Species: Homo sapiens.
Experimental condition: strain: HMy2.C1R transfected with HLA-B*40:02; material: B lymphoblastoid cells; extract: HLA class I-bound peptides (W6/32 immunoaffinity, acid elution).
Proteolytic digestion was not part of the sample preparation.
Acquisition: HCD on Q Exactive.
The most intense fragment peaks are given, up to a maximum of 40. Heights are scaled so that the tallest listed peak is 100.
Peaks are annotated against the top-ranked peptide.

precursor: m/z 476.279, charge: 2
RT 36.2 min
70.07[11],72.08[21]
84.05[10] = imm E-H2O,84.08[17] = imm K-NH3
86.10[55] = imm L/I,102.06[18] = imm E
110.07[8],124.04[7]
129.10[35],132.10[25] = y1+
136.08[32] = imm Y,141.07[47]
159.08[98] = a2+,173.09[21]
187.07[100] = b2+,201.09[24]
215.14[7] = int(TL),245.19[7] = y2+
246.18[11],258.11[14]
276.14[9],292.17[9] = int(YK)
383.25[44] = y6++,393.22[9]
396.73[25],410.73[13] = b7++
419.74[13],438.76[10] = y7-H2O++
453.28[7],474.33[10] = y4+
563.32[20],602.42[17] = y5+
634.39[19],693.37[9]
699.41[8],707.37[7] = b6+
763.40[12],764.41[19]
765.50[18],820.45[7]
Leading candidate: GEYKKTLL
Certainty: very high
Mods: none
Calculated monoisotopic mass: 950.5437 Da
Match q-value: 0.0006
Species: Homo sapiens
Order not fixed by the main ion series: G1-E2, K5-T6